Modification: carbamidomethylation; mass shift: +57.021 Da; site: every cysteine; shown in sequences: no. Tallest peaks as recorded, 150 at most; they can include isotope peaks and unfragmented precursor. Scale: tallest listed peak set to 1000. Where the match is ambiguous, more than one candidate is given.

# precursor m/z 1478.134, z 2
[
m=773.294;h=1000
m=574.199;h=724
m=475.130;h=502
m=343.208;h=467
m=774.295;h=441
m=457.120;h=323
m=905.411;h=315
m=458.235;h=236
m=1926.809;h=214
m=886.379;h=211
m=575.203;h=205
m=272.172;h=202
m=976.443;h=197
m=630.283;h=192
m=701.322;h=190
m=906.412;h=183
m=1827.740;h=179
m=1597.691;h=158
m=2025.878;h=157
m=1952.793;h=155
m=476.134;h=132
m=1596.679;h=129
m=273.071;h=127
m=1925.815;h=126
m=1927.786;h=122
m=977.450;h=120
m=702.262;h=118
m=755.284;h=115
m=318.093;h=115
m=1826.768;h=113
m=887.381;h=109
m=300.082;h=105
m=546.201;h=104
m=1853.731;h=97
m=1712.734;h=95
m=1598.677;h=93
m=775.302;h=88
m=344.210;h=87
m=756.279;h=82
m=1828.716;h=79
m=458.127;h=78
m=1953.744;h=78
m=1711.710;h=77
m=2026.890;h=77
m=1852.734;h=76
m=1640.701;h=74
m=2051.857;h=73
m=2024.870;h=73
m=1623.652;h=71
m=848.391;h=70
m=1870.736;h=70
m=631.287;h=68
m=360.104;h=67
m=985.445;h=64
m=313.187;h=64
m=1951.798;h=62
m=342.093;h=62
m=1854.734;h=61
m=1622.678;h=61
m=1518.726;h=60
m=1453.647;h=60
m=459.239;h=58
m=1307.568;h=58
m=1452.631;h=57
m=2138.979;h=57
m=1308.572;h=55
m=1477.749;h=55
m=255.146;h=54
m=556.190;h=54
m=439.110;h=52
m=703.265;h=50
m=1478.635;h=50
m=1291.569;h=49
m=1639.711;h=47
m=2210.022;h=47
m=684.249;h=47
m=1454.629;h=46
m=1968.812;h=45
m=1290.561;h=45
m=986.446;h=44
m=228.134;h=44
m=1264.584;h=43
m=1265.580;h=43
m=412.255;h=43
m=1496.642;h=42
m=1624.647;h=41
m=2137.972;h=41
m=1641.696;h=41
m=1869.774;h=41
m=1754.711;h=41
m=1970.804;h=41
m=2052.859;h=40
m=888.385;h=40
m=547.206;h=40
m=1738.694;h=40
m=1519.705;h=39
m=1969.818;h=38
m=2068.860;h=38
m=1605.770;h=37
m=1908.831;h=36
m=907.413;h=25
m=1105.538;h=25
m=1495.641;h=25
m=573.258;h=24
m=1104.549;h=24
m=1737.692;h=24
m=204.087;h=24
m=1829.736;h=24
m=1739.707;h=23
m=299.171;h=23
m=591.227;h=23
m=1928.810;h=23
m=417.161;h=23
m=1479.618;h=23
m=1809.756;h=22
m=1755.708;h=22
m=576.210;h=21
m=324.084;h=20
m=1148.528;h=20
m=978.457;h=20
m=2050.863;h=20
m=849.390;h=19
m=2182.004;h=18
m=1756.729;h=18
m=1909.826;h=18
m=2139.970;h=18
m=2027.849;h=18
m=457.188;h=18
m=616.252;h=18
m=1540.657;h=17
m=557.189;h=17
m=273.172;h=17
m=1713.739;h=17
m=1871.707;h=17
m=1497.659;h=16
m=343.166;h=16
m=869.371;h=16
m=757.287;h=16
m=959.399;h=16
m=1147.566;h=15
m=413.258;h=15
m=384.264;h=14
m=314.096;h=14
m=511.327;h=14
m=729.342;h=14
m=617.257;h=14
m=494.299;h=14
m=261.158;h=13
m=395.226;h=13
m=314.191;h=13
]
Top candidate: (+42.01)-CDDEVAALVVDNGSGM(+15.99)CKAGFAGDDAPR (0.90)
PTMs: acetylation on the N-terminus and oxidation on M16
Monoisotopic mass: 2954.2481 Da
Protein: Actin (DPMN_146333, A0A9D4F5N1)
Residues whose order the peaks leave open: C1-M16, P27-R28
Ion assignments: 255.146 -> y2-NH3; 272.172 -> y2; 273.172 -> y2 M+1; 342.093 -> int DDE-H2O; 343.208 -> y3; 344.210 -> y3 M+1; 360.104 -> int DDE; 458.235 -> y4; 459.239 -> y4 M+1; 573.258 -> y5; 630.283 -> y6; 631.287 -> y6 M+1; 701.322 -> y7; 848.391 -> y8; 849.390 -> y8 M+1; 905.411 -> y9; 906.412 -> y9 M+1; 907.413 -> y9 M+2; 976.443 -> y10; 977.450 -> y10 M+1; 978.457 -> y10 M+2; 1104.549 -> y11; 1264.584 -> y12; 1265.580 -> y12 M+1; 2050.863 -> b19

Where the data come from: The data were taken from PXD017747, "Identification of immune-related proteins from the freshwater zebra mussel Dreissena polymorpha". The sample was prepared from Dreissena polymorpha. Protein cleavage by trypsin. What were the spectra measured on? Q Exactive HF.